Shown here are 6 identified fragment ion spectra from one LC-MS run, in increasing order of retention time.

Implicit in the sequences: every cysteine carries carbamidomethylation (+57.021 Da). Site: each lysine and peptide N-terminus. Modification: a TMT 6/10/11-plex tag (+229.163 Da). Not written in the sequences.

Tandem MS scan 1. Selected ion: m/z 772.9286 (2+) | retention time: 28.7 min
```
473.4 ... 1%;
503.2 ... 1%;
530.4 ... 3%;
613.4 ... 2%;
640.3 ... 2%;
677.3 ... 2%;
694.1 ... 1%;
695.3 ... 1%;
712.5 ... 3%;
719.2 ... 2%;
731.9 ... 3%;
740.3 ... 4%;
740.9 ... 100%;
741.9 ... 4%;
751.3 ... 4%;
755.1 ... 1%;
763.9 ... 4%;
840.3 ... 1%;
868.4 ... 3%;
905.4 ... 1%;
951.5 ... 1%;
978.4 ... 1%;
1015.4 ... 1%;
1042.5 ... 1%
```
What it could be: {"ATTHEVM[+15.9949]GPK": 0.90}
PTMs: oxidation on M7
Protein match: Clathrin coat assembly protein AP180 (Snap91, Q61548)
Assigned peaks: 530.4 -> y3, 640.3 -> b4, 677.3 -> y4, 751.3 -> b5-H2O, 763.9 -> precursor-H2O^2+, 868.4 -> b6, 1015.4 -> b7

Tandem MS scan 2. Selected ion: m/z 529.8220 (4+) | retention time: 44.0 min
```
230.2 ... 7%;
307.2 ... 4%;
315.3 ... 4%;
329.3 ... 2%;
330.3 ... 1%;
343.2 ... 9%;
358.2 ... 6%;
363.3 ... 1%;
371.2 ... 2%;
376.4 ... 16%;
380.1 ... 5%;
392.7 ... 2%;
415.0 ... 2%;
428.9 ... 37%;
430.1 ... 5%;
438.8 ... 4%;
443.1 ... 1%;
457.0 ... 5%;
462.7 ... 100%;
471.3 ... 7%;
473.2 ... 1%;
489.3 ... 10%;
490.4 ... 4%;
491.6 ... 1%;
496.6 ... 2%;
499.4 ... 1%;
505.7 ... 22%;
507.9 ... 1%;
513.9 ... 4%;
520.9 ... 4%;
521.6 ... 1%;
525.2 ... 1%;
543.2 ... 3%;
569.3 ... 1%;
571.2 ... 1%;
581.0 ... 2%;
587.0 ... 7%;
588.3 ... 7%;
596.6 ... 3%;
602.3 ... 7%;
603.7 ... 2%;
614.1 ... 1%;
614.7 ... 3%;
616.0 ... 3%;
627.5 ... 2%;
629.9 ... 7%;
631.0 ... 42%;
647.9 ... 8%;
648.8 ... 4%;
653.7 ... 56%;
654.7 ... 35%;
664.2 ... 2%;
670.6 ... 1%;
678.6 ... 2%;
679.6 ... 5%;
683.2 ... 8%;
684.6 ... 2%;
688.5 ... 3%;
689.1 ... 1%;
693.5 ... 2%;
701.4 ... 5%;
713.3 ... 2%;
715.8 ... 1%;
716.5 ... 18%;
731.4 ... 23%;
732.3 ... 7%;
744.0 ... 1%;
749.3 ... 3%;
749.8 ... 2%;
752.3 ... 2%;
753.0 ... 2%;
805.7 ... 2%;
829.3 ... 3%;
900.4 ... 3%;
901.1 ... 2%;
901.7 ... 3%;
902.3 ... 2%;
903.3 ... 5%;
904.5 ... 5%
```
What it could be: {"VQRQDGKDEIIK": 0.99}
PTMs: only the fixed ones
Protein match: Cytoplasmic FMR1-interacting protein 2 (Cyfip2, Q5SQX6)
Assigned peaks: 358.2 -> y1-H2O, 376.4 -> y1, 428.9 -> b5^2+, 462.7 -> b8^3+, 489.3 -> y2, 490.4 -> y2 M+1, 505.7 -> b9^3+, 631.0 -> y7^2+, 688.5 -> y8^2+, 731.4 -> y4, 732.3 -> y4 M+1, 752.3 -> y9^2+

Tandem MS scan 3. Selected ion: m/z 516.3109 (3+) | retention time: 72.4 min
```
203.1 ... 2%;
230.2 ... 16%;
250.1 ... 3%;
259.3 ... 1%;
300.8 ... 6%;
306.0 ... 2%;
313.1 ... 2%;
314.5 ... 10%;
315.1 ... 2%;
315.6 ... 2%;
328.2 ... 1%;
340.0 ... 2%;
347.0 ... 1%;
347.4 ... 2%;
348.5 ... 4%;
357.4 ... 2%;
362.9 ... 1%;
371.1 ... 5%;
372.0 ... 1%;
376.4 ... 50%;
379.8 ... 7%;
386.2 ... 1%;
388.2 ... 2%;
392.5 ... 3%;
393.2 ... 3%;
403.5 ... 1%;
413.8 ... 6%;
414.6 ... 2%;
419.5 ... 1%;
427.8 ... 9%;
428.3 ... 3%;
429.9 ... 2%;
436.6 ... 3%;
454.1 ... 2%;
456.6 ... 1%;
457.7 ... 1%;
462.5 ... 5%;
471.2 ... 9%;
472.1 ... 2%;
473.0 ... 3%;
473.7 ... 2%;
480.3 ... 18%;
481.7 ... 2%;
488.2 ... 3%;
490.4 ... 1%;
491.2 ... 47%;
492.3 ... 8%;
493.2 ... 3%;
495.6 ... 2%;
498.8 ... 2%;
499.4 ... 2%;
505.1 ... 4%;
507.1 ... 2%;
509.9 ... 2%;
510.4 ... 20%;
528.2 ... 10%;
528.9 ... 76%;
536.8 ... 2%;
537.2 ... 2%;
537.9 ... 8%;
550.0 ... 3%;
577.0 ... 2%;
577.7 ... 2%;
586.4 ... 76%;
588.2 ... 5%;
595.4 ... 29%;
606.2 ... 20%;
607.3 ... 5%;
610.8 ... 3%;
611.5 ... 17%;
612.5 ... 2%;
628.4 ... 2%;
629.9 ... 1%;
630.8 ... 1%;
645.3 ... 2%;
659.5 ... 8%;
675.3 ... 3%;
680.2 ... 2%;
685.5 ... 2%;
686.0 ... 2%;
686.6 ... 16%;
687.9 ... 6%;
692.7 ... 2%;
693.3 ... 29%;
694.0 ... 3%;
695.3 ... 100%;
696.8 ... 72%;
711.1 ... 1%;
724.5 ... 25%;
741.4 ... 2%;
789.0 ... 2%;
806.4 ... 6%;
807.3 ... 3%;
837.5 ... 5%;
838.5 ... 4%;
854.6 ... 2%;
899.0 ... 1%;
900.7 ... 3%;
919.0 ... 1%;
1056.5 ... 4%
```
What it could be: {"IREILSDDK": 0.99}
PTMs: only the fixed ones
Assigned peaks: 314.5 -> b3^2+, 376.4 -> y1, 427.8 -> b5^2+, 471.2 -> b6^2+ or a2, 491.2 -> y2, 492.3 -> y2 M+1, 510.4 -> precursor-H2O^3+, 528.9 -> b7^2+, 586.4 -> b8^2+, 606.2 -> y3, 607.3 -> y3 M+1, 628.4 -> b3, 693.3 -> y4, 806.4 -> y5, 807.3 -> y5 M+1, 854.6 -> b5, 1056.5 -> b7

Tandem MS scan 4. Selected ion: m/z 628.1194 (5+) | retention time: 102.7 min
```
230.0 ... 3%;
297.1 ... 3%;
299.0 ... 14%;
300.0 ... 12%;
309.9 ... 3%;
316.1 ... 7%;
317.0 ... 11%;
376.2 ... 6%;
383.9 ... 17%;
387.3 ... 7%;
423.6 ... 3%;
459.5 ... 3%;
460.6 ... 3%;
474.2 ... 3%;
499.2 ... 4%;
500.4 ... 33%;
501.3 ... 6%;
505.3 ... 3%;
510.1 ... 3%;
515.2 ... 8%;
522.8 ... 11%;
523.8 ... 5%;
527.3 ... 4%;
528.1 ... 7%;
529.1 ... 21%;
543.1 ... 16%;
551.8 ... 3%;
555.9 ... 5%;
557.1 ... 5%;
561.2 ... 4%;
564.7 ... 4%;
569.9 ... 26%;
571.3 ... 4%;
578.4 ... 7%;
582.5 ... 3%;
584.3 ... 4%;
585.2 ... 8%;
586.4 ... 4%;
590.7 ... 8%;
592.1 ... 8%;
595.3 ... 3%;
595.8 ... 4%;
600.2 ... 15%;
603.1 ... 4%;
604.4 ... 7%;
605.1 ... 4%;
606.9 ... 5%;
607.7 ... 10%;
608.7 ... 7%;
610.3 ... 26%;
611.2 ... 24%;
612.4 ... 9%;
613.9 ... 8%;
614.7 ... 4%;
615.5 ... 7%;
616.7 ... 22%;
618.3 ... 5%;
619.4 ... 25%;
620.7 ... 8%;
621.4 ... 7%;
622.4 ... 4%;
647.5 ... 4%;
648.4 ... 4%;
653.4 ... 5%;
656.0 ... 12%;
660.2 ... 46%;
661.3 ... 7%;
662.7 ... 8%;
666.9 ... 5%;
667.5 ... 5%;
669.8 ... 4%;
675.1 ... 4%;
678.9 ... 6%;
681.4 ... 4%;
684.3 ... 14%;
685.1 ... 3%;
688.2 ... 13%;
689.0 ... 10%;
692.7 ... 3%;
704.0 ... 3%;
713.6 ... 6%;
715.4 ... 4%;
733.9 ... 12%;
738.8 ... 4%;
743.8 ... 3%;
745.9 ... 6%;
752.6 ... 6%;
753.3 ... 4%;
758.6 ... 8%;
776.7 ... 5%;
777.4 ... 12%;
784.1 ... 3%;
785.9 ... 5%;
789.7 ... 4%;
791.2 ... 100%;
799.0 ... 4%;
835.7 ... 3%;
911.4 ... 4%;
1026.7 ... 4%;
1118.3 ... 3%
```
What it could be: {"RFMGNSSEDALDRELTFGDHELVIR": 0.90}
PTMs: only the fixed ones
Protein match: Sodium/hydrogen exchanger 6 (Slc9a6, A1L3P4)
Assigned peaks: 383.9 -> y6^2+, 387.3 -> y3, 500.4 -> y4, 501.3 -> y4 M+1, 529.1 -> y13^3+, 569.9 -> b8^2+, 733.9 -> b17^3+, 791.2 -> b19^3+

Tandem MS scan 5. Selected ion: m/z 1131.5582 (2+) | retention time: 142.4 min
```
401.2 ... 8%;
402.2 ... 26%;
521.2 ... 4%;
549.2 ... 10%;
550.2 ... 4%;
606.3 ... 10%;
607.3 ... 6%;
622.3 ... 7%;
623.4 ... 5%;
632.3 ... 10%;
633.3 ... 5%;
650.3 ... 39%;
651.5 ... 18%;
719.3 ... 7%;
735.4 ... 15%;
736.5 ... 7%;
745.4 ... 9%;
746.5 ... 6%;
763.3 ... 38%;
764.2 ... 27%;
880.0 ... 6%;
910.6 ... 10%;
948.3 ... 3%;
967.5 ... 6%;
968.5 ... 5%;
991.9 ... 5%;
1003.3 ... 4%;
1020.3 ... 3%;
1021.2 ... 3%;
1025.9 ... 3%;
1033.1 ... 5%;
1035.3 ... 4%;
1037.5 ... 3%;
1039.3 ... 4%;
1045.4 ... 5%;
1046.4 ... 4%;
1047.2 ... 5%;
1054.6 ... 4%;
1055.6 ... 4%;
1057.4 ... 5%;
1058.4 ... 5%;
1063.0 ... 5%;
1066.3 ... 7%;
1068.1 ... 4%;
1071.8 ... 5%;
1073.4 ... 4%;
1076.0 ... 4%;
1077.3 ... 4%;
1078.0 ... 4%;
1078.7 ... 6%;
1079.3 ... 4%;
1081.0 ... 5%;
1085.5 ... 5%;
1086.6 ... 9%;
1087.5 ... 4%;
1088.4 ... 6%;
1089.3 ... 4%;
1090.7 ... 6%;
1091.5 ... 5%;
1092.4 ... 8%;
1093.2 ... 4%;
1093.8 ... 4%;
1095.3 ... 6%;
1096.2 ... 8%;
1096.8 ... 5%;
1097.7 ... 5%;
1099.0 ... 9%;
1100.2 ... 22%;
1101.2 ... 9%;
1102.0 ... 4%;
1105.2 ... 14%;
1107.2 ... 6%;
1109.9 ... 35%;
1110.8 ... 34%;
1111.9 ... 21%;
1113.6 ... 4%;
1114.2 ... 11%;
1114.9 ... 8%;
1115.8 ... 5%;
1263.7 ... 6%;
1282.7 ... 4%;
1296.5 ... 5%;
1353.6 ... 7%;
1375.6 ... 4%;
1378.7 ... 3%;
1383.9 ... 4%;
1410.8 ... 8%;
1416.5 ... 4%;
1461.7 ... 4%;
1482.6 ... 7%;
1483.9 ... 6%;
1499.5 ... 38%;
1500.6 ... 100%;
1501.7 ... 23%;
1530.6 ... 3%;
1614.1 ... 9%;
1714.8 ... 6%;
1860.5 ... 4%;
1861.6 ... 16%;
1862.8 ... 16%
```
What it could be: {"GDFTIPCDCGPPLSDLLR": 0.90}
PTMs: only the fixed ones
Assigned peaks: 401.2 -> y3, 402.2 -> b2, 521.2 -> a3, 549.2 -> b3, 550.2 -> b3 M+1, 622.3 -> a4, 632.3 -> b4-H2O, 633.3 -> b4-H2O M+1, 650.3 -> b4, 735.4 -> a5, 745.4 -> b5-H2O, 763.3 -> b5, 910.6 -> y8, 967.5 -> y9, 1482.6 -> y13-NH3, 1499.5 -> y13, 1861.6 -> b15

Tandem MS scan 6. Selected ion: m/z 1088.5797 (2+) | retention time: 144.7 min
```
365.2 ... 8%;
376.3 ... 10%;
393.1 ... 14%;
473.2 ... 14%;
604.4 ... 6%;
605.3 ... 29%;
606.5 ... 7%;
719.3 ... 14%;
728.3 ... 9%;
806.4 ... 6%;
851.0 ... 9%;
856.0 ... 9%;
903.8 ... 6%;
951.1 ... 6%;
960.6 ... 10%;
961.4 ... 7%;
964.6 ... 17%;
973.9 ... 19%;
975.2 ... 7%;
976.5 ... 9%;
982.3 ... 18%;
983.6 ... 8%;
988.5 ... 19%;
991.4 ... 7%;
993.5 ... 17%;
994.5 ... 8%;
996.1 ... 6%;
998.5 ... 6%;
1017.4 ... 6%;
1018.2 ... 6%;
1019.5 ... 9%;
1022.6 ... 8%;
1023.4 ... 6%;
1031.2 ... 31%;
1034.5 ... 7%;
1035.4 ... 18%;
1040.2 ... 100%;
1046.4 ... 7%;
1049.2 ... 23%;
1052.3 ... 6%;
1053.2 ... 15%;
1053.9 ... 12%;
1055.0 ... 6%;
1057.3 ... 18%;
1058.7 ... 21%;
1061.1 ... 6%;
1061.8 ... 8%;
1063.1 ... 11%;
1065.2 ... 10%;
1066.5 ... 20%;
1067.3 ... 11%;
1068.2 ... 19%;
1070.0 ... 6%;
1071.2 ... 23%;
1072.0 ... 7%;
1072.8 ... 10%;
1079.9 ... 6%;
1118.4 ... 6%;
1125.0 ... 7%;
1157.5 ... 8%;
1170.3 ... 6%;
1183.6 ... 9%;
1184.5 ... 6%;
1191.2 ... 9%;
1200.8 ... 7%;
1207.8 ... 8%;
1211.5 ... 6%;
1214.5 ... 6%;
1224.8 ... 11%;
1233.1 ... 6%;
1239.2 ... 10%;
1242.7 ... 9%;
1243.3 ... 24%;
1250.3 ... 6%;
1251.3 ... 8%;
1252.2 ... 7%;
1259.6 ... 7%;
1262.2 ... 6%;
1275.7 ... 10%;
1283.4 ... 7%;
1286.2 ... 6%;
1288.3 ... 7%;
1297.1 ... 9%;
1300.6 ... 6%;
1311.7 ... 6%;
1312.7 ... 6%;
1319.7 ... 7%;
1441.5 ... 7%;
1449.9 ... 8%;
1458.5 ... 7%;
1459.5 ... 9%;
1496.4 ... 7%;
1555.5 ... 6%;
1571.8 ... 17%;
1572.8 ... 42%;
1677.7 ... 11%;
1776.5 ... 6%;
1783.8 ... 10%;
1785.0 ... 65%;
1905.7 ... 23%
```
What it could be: {"YPDLFQVNLEVEVEPR": 0.90}
PTMs: only the fixed ones
Protein match: Cyclin-G-associated kinase (Gak, Q99KY4)
Assigned peaks: 365.2 -> a1, 393.1 -> b1, 605.3 -> b3, 728.3 -> y6, 976.5 -> b6-NH3, 993.5 -> b6, 994.5 -> b6 M+1, 1066.5 -> y9-H2O, 1067.3 -> y9-H2O M+1, 1183.6 -> y10, 1184.5 -> y10 M+1, 1311.7 -> y11, 1312.7 -> y11 M+1, 1319.7 -> b9, 1571.8 -> y13, 1783.8 -> y15

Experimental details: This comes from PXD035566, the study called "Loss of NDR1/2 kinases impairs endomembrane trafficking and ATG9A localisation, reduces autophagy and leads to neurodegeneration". This one is from Mus musculus. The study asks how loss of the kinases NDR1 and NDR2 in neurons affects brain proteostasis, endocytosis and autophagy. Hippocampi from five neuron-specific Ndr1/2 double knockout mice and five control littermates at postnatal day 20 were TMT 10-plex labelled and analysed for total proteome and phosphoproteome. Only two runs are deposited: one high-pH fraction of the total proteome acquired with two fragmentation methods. Enzyme: trypsin. Instrument: Orbitrap Eclipse, CID. Fragment tolerance: 0.5 m/z.